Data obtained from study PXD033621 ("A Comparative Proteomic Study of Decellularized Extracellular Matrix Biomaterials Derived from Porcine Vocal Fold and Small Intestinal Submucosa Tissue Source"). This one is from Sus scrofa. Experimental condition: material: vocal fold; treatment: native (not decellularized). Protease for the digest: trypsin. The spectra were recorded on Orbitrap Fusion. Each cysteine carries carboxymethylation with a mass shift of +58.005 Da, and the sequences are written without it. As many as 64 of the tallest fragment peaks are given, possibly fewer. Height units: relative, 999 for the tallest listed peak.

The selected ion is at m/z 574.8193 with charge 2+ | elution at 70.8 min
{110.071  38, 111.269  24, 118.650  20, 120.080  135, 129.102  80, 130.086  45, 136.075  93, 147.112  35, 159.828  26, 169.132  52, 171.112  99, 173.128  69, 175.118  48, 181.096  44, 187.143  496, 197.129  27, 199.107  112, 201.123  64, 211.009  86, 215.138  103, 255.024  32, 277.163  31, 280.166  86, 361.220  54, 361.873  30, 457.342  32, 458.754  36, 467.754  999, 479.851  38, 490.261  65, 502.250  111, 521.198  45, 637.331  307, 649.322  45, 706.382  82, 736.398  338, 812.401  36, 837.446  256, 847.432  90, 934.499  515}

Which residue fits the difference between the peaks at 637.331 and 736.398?
The observed gap, 99.067, agrees with the residue mass of valine (V), 99.068.

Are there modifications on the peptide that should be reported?
No, nothing to report.

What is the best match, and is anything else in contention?
TLPTVFESVR
How sure: near certain

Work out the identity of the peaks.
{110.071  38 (none), 111.269  24 (none), 118.650  20 (none), 120.080  135 (Imm-F), 129.102  80 (none), 130.086  45 (none), 136.075  93 (none), 147.112  35 (none), 159.828  26 (none), 169.132  52 (none), 171.112  99 (PT-CO internal), 173.128  69 (TV-CO internal), 175.118  48 (y1), 181.096  44 (PT-H2O internal), 187.143  496 (a2), 197.129  27 (b2-H2O), 199.107  112 (PT internal), 201.123  64 (TV internal), 211.009  86 (none), 215.138  103 (b2), 255.024  32 (none), 277.163  31 (none), 280.166  86 (none), 361.220  54 (y3), 361.873  30 (none), 457.342  32 (none), 458.754  36 (none), 467.754  999 (y8^2+), 479.851  38 (none), 490.261  65 (y4), 502.250  111 (none), 521.198  45 (none), 637.331  307 (y5), 649.322  45 (none), 706.382  82 (none), 736.398  338 (y6), 812.401  36 (none), 837.446  256 (y7), 847.432  90 (none), 934.499  515 (y8)}

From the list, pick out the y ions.
y1, y3, y4, y5, y6, y7 and y8.

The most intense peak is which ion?
m/z 467.754 is y8^2+: the last 8 residues (PTVFESVR), charge 2+.

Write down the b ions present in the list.
b2.

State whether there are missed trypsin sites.
Missed sites: 0.